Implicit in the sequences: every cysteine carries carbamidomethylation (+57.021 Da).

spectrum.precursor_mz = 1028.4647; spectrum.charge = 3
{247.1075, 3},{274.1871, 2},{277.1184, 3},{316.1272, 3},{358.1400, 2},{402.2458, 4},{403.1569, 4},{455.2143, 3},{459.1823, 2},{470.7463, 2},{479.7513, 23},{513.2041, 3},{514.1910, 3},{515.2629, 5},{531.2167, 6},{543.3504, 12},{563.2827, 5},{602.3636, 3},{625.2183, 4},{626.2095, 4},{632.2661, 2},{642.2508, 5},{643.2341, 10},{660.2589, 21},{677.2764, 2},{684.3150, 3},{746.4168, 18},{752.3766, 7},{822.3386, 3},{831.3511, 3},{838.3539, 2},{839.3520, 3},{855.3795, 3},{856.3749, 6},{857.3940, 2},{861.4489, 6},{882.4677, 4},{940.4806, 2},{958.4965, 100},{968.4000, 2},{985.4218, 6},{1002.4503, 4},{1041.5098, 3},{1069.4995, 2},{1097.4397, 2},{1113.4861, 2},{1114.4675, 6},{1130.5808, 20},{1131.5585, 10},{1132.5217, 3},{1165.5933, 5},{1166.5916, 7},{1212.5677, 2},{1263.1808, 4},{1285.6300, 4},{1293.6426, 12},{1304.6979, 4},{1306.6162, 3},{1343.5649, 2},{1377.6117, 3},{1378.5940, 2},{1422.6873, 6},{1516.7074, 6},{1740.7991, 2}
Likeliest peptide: NSNSQEPVEETQGNFEYTAPDGSSIQVR
Estimated confidence: firm, 99%
Mods: none | Elemental formula: C128H195N37O52 | Calculated monoisotopic mass: 3082.3752 Da | Error: -0.9 ppm | Cleavages seen: 17 of 27 | From protein: Uncharacterized protein (PSYICH_LOCUS5428, A0A9P0GC42) | Location: 70-97 | Residues the ladder does not order: N1-N3, P7-V8, T11-Q12, G13-F15, T18-A19, G22-S23, S24-I25, V27-R28
Fragment assignments: 274.1871: y2, 402.2458: y3, 602.3636: y5, 746.4168: y7, 861.4489: y8, 958.4965: y9, 479.7513: y9++, 1130.5808: y11, 1293.6426: y12, 1422.6873: y13, 1212.5677: y22++, 316.1272: b3, 403.1569: b4, 531.2167: b5, 660.2589: b6, 856.3749: b8, 985.4218: b9, 1114.4675: b10, 1343.5649: b12, 940.4806: y9-H2O, 470.7463: y9-H2O++, 513.2041: b5-H2O, 514.1910: b5-NH3, 642.2508: b6-H2O, 643.2341: b6-NH3, 839.3520: b8-NH3, 968.4000: b9-NH3, 1097.4397: b10-NH3, 632.2661: a6, 277.1184: int(FE), 455.2143: int(EPVE), 459.1823: int(NSQE), 684.3150: int(PVEETQ)

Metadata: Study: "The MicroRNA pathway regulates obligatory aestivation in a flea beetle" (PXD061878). The sample is from Psylliodes chrysocephalus. Sample details: material: whole body, adult females (pool of 4). Digestion: trypsin. MS2 spectra: HCD, acquired on Q Exactive.